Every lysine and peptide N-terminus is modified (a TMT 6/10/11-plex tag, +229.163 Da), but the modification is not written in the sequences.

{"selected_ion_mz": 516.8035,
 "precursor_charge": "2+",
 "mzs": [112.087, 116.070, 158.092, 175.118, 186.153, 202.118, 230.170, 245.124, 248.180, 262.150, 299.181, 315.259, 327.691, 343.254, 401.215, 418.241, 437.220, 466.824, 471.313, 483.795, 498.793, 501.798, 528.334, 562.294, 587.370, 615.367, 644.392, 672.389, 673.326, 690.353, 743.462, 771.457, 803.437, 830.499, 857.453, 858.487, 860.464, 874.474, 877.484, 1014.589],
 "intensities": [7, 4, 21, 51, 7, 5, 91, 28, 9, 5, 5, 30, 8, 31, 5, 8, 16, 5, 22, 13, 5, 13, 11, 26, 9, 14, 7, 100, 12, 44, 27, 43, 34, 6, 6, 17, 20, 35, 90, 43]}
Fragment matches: 175.118 y1; 262.150 y2; 418.241 y4; 562.294 y6; 690.353 y7; 343.254 b1; 471.313 b2; 528.334 b3; 615.367 b4; 672.389 b5; 771.457 b6; 858.487 b7; 158.092 y1-NH3; 245.124 y2-NH3; 401.215 y4-NH3; 673.326 y7-NH3; 315.259 a1; 587.370 a4; 644.392 a5; 743.462 a6; 830.499 a7; 112.087 imm R-NH3; 230.170 cleaved tag
Proposed peptide: LQGSGVSR
Confidence: 0.99
Not ruled out: nothing close
Calculated mass: 1031.5926 Da; Bonds covered: 7 of 7; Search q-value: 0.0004; Organism: Canis lupus; Order not fixed by the main ion series: none

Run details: The sample material stems from Canis lupus familiaris. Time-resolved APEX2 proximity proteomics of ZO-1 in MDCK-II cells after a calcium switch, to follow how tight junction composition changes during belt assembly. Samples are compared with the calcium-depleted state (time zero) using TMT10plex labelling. Recorded for this sample: strain: MDCK-II. The protease used was trypsin. The spectra were recorded on Orbitrap Fusion Lumos.